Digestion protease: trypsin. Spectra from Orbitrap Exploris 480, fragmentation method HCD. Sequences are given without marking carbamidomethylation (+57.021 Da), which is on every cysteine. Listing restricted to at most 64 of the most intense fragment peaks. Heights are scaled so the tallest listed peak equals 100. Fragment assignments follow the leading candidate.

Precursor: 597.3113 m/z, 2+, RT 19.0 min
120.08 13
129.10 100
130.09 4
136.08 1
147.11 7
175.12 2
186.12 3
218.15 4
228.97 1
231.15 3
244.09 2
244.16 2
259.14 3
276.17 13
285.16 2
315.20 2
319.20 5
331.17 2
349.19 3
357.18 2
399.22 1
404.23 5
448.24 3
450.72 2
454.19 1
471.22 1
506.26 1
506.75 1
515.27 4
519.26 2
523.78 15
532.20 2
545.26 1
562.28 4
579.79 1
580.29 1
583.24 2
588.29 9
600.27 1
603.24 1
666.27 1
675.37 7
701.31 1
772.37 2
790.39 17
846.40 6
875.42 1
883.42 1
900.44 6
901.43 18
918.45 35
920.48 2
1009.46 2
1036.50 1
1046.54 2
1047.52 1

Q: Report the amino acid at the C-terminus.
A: Lysine, symbol K.

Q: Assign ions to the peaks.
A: 147.11 -> y1 +K, 218.15 -> y2 +A, 319.20 -> y3 +T, 448.24 -> y4 +E, 562.28 -> y5 +N, 675.37 -> y6 +L, 790.39 -> y7 +D, 918.45 -> y8 +Q, 1046.54 -> y9 +K, 523.78 -> y9++, 276.17 -> b2 +FK, 404.23 -> b3 +Q, 519.26 -> b4 +D, 875.42 -> b7 +LNE, 129.10 -> y1-H2O, 130.09 -> y1-NH3, 545.26 -> y5-NH3, 900.44 -> y8-H2O, 901.43 -> y8-NH3, 450.72 -> y8-H2O++, 515.27 -> y9-NH3++, 259.14 -> b2-NH3, 244.09 -> int. QD, 357.18 -> int. QDL, 471.22 -> int. QDLN, 120.08 -> Imm-F

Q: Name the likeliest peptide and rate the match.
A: FKQDLNETAK
Estimated confidence: near certain, 99%